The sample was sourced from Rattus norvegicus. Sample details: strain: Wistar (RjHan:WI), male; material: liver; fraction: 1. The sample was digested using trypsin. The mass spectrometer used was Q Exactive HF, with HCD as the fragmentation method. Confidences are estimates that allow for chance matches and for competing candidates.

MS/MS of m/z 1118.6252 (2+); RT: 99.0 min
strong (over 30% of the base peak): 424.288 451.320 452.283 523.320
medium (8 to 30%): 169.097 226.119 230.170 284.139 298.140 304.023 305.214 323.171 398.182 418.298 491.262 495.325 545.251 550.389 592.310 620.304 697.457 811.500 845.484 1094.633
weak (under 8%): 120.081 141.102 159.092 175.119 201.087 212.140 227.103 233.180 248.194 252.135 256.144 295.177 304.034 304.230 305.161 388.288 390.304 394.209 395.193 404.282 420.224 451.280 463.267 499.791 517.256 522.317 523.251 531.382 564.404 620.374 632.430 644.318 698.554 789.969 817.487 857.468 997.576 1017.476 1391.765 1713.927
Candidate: (+304.21)-FAPPQPAEPWNFVK(+304.21), 99%
Modified residues: a TMTpro tag on the N-terminus and a TMTpro tag on K14
Molecular formula: C96[13C]14H160N20[15N]4O25
Theoretical neutral mass: 2235.2338 Da
Error: +0.9 ppm
Share of listed intensity explained: 80%
Bond coverage: 10 of 13
Protein match: Carboxylesterase 1D (Ces1d, P16303)
Organism: Rattus norvegicus
Precursor neutral mass: 2235.236 Da
Order not shown by the fragments: P4-Q5, P6-E8
Explained peaks:
451.32,y1
550.39,y2
697.46,y3
811.50,y4
997.58,y5
1094.63,y6
1391.77,y9
1713.93,y12
857.47,y12²⁺
452.28,b1
523.32,b2
620.37,b3
845.48,b5
424.29,a1
495.33,a2
817.49,a5
141.10,internal AP-CO
169.10,internal AP
201.09,internal AE
226.12,internal PQ
227.10,internal EP
256.14,internal PW-CO
284.14,internal PW
298.14,internal PAE
323.17,internal PPQ
394.21,internal APPQ
395.19,internal PAEP
398.18,internal PWN
420.22,internal PPQP
491.26,internal PPQPA
523.25,internal PQPAE
545.25,internal PWNF
620.30,internal PPQPAE
644.32,internal PWNFV
120.08,immonium F
159.09,immonium W
305.21,whole tag